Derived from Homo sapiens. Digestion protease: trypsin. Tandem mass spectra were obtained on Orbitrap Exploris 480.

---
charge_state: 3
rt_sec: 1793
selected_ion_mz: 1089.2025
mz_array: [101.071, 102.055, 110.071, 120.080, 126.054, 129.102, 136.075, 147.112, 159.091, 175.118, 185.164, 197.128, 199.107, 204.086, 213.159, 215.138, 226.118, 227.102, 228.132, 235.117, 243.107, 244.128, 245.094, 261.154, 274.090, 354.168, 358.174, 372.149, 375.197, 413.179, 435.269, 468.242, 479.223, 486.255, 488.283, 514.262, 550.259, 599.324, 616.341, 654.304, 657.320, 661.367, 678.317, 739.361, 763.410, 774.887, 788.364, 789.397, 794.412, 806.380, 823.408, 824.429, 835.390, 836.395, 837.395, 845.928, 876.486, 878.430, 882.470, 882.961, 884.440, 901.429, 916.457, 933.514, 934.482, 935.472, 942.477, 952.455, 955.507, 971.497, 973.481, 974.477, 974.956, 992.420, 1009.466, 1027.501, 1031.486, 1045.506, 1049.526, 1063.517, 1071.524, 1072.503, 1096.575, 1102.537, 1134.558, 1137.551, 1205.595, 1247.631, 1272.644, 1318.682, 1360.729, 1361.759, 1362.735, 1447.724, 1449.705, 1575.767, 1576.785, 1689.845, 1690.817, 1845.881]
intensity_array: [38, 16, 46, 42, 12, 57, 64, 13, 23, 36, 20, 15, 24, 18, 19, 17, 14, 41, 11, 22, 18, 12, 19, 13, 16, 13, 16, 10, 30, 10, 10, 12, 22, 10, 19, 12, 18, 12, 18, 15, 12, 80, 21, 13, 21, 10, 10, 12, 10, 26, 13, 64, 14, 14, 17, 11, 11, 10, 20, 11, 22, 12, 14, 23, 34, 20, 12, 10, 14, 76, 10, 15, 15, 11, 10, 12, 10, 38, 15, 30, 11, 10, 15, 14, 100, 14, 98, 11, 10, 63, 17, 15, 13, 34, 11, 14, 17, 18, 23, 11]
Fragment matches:
- y1 +R, 175.118
- y3 +LF, 435.269
- y5 +PE, 661.367
- y6 +Y, 824.429
- y7 +F, 971.497
- y7(2+), 486.255
- y8 +Y, 1134.558
- y9 +A, 1205.595
- y10 +L, 1318.682
- y11 +E, 1447.724
- y12 +Q, 1575.767
- y13 +N, 1689.845
- b4, 479.223
- b5 +A, 550.259
- b6 +Q, 678.317
- b7 +Q, 806.380
- b8 +K, 934.482
- b9 +E, 1063.517
- b11(2+) +PM[Oxidation], 654.304
- b13(2+) +IG, 739.361
- b14 +V, 1576.785
- b15 +N, 1690.817
- b17(2+) +QE, 974.477
- b7-18, 788.364
- b8-18, 916.457
- b9-18, 1045.506
- b15-17(2+), 837.395
- b16-17(2+), 901.429
- internal EP-28, 199.107
- internal EP, 227.102
- internal NQ, 243.107
- internal PM[Oxidation], 245.094
- internal NQE, 372.149
- internal QQKE, 514.262
- imm(Q), 101.071
- imm(E), 102.055
- imm(H), 110.071
- imm(F), 120.080
- imm(Y), 136.075
Candidate: [Acetyl]-EGIHAQQKEPM[Oxidation]IGVNQELAYFYPELFR 0.75; or something else 0.25
Measured neutral mass: 3264.586 Da